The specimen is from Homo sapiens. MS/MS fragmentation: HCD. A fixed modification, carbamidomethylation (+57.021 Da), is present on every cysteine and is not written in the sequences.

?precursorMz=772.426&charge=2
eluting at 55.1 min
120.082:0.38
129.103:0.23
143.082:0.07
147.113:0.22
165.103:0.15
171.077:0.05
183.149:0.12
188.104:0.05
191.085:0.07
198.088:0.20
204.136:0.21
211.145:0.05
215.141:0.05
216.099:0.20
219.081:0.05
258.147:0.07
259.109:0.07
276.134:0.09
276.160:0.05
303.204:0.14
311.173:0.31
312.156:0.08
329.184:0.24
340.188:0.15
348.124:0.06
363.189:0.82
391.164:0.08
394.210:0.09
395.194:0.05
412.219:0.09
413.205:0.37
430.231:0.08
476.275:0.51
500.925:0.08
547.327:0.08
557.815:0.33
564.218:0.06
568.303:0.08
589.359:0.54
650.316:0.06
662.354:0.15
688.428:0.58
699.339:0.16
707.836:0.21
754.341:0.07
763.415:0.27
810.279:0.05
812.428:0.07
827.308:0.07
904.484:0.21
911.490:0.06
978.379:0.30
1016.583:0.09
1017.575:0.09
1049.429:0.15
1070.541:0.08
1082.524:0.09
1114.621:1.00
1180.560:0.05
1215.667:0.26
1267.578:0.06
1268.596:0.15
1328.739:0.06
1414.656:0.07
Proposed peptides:
  QSITPIEIDMIVGK: 0.99
Theoretical neutral mass: 1542.8327 Da
Matched intensity: 50%
Cleavages seen: 10 of 13
Source protein: Profilin-2 (PFN2, P35080)
Species: Homo sapiens
Fragment annotation: [(1114.62, "y10"), (413.21, "b4-NH3"), (557.82, "y10 2+"), (311.17, "b3-H2O"), (763.42, "prec-H2O 2+"), (1215.67, "y11"), (329.18, "b3"), (129.10, "y1-H2O"), (147.11, "y1"), (204.14, "y2"), (904.48, "y8"), (216.10, "b2"), (198.09, "b2-H2O"), (699.34, "int(PIEIDM)"), (340.19, "int(PIE)"), (662.35, "y6"), (303.20, "y3"), (183.15, "int(PI-CO)"), (1017.58, "y9"), (412.22, "b4-H2O"), (312.16, "b3-NH3"), (547.33, "y5"), (430.23, "b4"), (568.30, "int(PIEID)"), (1328.74, "y12"), (215.14, "int(IT)"), (211.15, "int(PI)"), (188.10, "a2")]